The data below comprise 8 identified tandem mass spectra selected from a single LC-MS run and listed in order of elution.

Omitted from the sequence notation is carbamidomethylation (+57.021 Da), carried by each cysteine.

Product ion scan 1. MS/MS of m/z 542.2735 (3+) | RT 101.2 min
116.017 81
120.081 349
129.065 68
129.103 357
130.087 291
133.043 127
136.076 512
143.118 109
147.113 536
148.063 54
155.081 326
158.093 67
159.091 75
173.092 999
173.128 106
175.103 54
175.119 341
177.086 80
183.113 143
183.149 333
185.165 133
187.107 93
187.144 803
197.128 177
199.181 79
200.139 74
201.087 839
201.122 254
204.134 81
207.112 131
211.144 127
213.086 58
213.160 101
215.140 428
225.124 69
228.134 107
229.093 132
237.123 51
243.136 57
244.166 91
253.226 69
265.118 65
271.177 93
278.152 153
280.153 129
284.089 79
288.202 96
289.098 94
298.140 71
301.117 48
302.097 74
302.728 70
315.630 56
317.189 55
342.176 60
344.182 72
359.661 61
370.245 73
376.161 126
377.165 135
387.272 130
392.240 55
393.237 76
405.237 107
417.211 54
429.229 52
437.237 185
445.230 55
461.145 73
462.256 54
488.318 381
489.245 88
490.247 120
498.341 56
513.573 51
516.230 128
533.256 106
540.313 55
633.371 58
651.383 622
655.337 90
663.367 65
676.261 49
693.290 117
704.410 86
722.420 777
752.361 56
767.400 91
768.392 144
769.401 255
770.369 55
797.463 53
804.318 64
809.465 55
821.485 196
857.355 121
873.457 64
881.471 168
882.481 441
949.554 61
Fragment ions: {"133.043": "immonium C(cam)", "136.076": "immonium Y", "158.093": "y1-NH3", "175.119": "y1", "187.144": "a2", "197.128": "b2-H2O", "215.140": "b2", "271.177": "y2-NH3", "284.089": "EGD-H2O internal", "288.202": "y2", "302.097": "EGD internal", "317.189": "y5-H2O++", "344.182": "b3", "370.245": "y3-NH3", "387.272": "y3", "461.145": "GDCQ internal", "488.318": "y4", "516.230": "b5", "633.371": "y5-H2O", "651.383": "y5", "676.261": "b6", "704.410": "y6-H2O", "722.420": "y6", "804.318": "b7", "821.485": "y7", "949.554": "y8"}
Proposed sequence: TLEGDCQVAYTVIR (confidence 0.99)
Formula: C69H113N19O24S; Precursor mass error: +3.7 ppm; Neutral mass: 1623.799 Da

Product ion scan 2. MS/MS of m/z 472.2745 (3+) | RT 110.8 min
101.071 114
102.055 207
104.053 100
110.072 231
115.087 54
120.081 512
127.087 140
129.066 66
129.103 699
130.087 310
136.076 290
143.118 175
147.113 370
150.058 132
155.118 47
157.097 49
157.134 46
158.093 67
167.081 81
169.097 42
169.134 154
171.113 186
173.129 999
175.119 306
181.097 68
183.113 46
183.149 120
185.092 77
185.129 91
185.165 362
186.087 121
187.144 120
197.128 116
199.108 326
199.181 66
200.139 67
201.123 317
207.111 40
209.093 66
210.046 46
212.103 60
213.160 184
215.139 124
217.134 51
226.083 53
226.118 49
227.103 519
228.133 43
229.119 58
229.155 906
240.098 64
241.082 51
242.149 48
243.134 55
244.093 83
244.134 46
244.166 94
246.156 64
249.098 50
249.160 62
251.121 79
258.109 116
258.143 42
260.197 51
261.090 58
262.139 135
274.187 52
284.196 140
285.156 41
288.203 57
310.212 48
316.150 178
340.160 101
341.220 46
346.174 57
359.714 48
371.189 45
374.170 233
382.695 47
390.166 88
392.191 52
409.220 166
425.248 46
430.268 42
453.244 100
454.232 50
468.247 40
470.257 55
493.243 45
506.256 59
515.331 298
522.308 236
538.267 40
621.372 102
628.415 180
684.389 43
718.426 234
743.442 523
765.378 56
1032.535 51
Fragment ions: {"101.071": "immonium Q", "102.055": "immonium E", "136.076": "immonium Y", "143.118": "a2", "158.093": "y1-NH3", "171.113": "b2", "175.119": "y1", "246.156": "y2", "284.196": "b3", "359.714": "y6++", "392.191": "y3-NH3", "409.220": "y3", "522.308": "y4", "621.372": "y5", "718.426": "y6", "1032.535": "y9"}
Proposed sequence: VALVGQEPVLYAR (confidence 0.90)
Formula: C65H107N17O18; Precursor mass error: +2.6 ppm; From protein: ABC-type antigen peptide transporter (haf-9, O44897); Neutral mass: 1413.802 Da

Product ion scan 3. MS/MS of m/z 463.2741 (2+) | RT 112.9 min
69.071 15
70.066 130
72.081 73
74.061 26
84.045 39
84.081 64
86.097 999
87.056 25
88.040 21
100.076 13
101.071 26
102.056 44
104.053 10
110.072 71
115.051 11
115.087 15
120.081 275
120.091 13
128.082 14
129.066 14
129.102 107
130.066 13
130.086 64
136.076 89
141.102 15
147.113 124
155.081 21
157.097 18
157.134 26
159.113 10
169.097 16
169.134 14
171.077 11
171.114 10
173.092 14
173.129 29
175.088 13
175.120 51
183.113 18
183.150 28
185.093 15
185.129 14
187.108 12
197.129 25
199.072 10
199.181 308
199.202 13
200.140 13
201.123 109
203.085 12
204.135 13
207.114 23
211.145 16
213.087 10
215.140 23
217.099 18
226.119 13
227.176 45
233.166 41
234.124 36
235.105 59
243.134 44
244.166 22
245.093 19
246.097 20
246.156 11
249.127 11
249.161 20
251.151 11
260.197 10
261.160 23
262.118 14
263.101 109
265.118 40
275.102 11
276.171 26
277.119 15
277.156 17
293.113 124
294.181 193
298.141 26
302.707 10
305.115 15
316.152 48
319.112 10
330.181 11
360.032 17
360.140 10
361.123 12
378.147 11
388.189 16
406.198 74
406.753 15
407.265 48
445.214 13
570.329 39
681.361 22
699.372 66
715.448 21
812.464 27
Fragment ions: {"84.045": "immonium E-H2O", "84.081": "immonium K-NH3", "86.097": "immonium L/I", "102.056": "immonium E", "120.081": "immonium F", "129.102": "y1-H2O", "130.086": "y1-NH3", "136.076": "immonium Y", "147.113": "y1", "199.181": "LL-CO internal", "215.140": "a2", "227.176": "LL internal", "233.166": "LF-CO internal", "243.134": "b2", "261.160": "LF internal", "265.118": "EY-CO internal", "275.102": "EY-H2O internal", "276.171": "y2-H2O", "277.156": "y2-NH3", "293.113": "EY internal", "294.181": "y2", "388.189": "b3-H2O", "406.198": "b3", "407.265": "y3"}
Proposed sequence: IEYLLFK (confidence 0.95)
Formula: C47H72N8O11; Precursor mass error: +1.7 ppm; From protein: Nuclear hormone receptor family member nhr-154 (nhr-154, O01931); Neutral mass: 924.534 Da

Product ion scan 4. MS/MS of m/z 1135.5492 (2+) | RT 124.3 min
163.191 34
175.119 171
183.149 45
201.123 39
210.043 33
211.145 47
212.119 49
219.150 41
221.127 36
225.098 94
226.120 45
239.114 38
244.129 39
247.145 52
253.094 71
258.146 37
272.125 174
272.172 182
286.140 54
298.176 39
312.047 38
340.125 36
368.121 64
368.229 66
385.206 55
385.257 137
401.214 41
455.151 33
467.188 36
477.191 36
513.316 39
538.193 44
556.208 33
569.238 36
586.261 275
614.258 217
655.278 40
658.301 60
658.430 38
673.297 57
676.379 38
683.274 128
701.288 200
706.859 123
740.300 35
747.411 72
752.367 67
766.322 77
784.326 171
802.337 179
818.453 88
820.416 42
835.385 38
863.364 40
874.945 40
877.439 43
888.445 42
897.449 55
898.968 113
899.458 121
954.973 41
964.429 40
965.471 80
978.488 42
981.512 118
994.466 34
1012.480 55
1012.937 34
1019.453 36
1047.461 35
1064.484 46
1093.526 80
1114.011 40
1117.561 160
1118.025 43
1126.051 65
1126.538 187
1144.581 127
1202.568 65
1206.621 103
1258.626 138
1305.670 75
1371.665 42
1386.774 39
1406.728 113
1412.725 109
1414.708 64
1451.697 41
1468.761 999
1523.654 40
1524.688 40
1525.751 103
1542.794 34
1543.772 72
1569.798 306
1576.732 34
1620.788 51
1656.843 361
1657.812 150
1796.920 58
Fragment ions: {"175.119": "y1", "183.149": "PL-CO internal", "211.145": "PL internal", "219.150": "a2", "225.098": "HS internal", "226.120": "QP internal", "247.145": "b2", "253.094": "DH internal", "286.140": "STP internal", "340.125": "DHS internal", "368.121": "DDH internal", "368.229": "y3-NH3", "385.257": "y3", "455.151": "DDHS internal", "467.188": "VDDH internal", "513.316": "y4", "586.261": "a5", "614.258": "b5", "673.297": "a6", "676.379": "y5", "683.274": "b6-H2O", "701.288": "b6", "747.411": "y6", "784.326": "b7-H2O", "802.337": "b7", "818.453": "y7", "820.416": "y14-NH3++", "888.445": "y15-H2O++", "897.449": "y15++", "954.973": "y16++", "981.512": "y8", "994.466": "b9-H2O", "1012.480": "b9", "1144.581": "y9", "1258.626": "y10", "1468.761": "y12", "1569.798": "y13", "1656.843": "y14"}
Proposed sequence: FVDDHSTPLNYYAAYQPIR (confidence 0.99)
Formula: C105H148N26O31; Precursor mass error: +1.5 ppm; From protein: 2-hydroxyacyl-CoA lyase (hacl-1, Q17474); Neutral mass: 2269.084 Da

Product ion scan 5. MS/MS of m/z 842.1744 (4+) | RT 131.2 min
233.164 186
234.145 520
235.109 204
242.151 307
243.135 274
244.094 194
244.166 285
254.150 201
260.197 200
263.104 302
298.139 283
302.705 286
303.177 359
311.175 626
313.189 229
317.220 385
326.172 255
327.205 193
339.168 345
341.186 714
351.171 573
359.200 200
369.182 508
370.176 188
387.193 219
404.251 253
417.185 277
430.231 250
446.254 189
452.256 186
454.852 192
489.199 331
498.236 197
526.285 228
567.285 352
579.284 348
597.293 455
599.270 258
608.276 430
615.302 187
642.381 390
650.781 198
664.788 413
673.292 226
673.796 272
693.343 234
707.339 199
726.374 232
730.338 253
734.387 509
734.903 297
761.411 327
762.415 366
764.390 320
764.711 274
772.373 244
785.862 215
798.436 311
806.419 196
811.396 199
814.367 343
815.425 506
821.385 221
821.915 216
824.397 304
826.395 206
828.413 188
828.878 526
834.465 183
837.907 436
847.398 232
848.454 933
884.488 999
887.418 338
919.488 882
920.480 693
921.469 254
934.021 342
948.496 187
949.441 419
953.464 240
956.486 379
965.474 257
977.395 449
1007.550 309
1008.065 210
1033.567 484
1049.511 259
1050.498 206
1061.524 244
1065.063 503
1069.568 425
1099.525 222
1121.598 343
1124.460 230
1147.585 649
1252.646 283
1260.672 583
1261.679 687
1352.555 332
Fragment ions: {"317.220": "y3", "327.205": "b3", "446.254": "y4", "489.199": "b9++", "642.381": "y6", "734.387": "y14++", "798.436": "y15++", "837.907": "precursor-NH3++++", "884.488": "y17++", "934.021": "y18++", "977.395": "b9", "1007.550": "y19++", "1065.063": "y20++", "1121.598": "y21++", "1124.460": "b10", "1252.646": "y23++", "1352.555": "b12"}
Proposed sequence: KPTADDSM(+15.99)DFLDFVTAKPDRSEVAAPVEVAK (confidence 0.90)
Formula: C147H233N37O51S; Precursor mass error: +5.6 ppm; From protein: Nucleolar protein 16 (CELE_F49E2.5, A0A4V0IKJ7); Neutral mass: 3364.668 Da

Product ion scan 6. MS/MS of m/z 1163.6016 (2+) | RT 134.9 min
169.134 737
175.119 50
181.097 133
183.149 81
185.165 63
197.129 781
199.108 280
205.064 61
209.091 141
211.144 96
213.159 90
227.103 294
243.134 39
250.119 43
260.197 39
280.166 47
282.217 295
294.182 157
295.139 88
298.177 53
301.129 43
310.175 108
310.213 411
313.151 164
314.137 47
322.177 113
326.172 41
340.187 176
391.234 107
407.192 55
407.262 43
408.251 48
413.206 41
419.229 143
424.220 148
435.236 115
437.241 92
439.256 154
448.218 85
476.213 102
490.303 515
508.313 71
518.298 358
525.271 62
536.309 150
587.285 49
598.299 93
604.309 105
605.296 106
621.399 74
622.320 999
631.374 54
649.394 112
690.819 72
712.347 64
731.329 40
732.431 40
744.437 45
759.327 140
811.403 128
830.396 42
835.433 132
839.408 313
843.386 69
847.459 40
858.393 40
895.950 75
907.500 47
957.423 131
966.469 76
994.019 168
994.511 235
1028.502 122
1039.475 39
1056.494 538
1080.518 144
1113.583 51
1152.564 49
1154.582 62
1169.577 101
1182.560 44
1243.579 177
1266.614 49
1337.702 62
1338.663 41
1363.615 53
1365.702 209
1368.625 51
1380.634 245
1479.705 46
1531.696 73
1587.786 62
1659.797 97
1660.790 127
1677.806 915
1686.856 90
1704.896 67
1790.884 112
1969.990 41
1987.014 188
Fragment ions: {"169.134": "PV-CO internal", "183.149": "PI-CO internal", "185.165": "VI-CO internal", "197.129": "PV internal", "199.108": "a2", "209.091": "b2-H2O", "211.144": "PI internal", "213.159": "VI internal", "227.103": "b2", "280.166": "PTV-H2O internal", "295.139": "PTN-H2O internal", "298.177": "PTV internal", "301.129": "HY internal", "310.175": "y2", "310.213": "IPV internal", "313.151": "PTN internal", "322.177": "b3-H2O", "340.187": "b3", "407.192": "y3-NH3", "419.229": "b4-H2O", "424.220": "y3", "435.236": "PTVH internal", "437.241": "b4", "476.213": "PTNY internal", "508.313": "a5", "518.298": "b5-H2O", "525.271": "y4", "536.309": "b5", "598.299": "PTVHY internal", "604.309": "y5-H2O", "605.296": "y5-NH3", "621.399": "a6", "622.320": "y5", "649.394": "b6", "690.819": "y12++", "712.347": "PTVHYN internal", "830.396": "y15-H2O++", "835.433": "y8", "839.408": "y15++", "895.950": "y16++", "966.469": "y9", "994.019": "y18++", "1080.518": "y10", "1243.579": "y11", "1363.615": "y12-NH3", "1380.634": "y12", "1479.705": "y13", "1659.797": "y15-H2O", "1660.790": "y15-NH3", "1677.806": "y15", "1686.856": "b16-H2O", "1704.896": "b16", "1790.884": "y16", "1969.990": "y18-NH3", "1987.014": "y18"}
Proposed sequence: EPIPVIPTVHYNMGGVPTNYK (confidence 0.99)
Formula: C107H164N26O30S; Precursor mass error: +2.5 ppm; Neutral mass: 2325.189 Da

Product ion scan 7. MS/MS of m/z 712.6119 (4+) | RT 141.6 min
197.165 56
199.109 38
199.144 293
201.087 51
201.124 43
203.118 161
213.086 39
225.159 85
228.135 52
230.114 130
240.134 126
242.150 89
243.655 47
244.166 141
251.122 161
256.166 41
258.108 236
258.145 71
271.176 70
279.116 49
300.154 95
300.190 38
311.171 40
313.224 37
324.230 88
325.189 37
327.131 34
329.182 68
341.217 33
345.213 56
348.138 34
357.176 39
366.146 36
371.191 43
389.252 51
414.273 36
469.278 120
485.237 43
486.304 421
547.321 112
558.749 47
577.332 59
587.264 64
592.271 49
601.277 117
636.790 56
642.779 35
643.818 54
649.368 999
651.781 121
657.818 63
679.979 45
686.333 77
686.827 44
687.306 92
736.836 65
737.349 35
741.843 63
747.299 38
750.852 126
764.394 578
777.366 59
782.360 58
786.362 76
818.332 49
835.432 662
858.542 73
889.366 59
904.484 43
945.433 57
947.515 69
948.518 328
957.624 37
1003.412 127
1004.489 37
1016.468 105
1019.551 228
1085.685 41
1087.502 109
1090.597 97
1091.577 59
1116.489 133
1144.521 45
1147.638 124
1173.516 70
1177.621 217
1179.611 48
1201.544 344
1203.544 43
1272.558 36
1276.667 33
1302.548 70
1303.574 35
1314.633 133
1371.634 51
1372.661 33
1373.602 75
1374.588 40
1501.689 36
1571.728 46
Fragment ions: {"199.109": "PT internal", "199.144": "b2", "201.087": "EA internal", "201.124": "VT internal", "228.135": "GGI internal", "230.114": "SAA internal", "240.134": "AVS-H2O internal", "243.655": "y4++", "256.166": "AAL internal", "258.108": "GEA internal", "258.145": "AVS internal", "271.176": "y2-NH3", "300.154": "IGE internal", "300.190": "b3", "325.189": "y5++", "329.182": "AVSA internal", "357.176": "GIGE internal", "371.191": "IGEA internal", "389.252": "y3", "469.278": "y4-NH3", "486.304": "y4", "592.271": "b12-H2O++", "601.277": "b12++", "649.368": "y5", "657.818": "b13++", "686.333": "b14++", "741.843": "b15-H2O++", "750.852": "b15++", "764.394": "y6", "777.366": "b16-H2O++", "782.360": "b7", "786.362": "b16++", "835.432": "y7", "945.433": "b8", "948.518": "y8", "1016.468": "b9", "1019.551": "y9", "1087.502": "b10", "1090.597": "y10", "1144.521": "b11", "1177.621": "y11", "1201.544": "b12", "1276.667": "y12", "1314.633": "b13", "1371.634": "b14", "1571.728": "b16"}
Proposed sequence: VVTTEDHYAAGGIGEAVSAALADYPTIR (confidence 0.99)
Formula: C125H195N33O43; Precursor mass error: +3.5 ppm; From protein: transketolase (tkt-1, O17759); Neutral mass: 2846.418 Da

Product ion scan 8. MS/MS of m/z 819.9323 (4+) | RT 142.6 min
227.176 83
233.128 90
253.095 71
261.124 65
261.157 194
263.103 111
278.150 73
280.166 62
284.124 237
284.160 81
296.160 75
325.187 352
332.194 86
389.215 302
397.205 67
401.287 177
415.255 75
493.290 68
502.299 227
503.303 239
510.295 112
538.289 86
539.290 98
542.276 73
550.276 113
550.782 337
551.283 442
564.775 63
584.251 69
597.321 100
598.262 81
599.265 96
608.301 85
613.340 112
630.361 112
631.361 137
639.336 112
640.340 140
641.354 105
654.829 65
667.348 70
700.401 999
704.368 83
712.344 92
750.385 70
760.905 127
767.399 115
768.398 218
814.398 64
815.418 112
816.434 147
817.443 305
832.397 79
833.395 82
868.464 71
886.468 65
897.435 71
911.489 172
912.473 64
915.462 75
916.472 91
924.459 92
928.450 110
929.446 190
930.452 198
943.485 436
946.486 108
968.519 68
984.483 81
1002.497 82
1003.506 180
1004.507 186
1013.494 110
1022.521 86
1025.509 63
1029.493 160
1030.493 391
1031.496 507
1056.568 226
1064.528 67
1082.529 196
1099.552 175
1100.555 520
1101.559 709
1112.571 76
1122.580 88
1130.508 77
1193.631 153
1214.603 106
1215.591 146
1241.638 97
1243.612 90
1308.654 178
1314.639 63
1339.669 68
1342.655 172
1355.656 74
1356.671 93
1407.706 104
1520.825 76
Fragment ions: {"284.124": "ADP internal", "401.287": "y3", "415.255": "ISTI internal", "510.295": "b5-H2O", "597.321": "y11++", "654.829": "y12++", "700.401": "y6", "704.368": "y13++", "760.905": "y14++", "815.418": "y7", "817.443": "y15++", "868.464": "y8-H2O", "886.468": "y8", "911.489": "y17++", "924.459": "b9", "943.485": "y9", "984.483": "y28+++", "1025.509": "b10", "1056.568": "y10", "1064.528": "b11-H2O", "1082.529": "b11", "1193.631": "y11", "1308.654": "y12", "1342.655": "b13", "1407.706": "y13", "1520.825": "y14"}
Proposed sequence: VLLDSMHGATGPYISTILVDHLGADPSDLLR (confidence 0.99)
Formula: C145H234N38O46S; Precursor mass error: +4.3 ppm; From protein: phosphoglucomutase (alpha-D-glucose-1,6-bisphosphate-dependent) (pgm-1, Q21742); Neutral mass: 3275.700 Da

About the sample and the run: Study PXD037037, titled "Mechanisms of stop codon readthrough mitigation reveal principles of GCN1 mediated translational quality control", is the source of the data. The study's record names Caenorhabditis elegans and Homo sapiens. The protease here was trypsin. Measured on Q Exactive HF (HCD).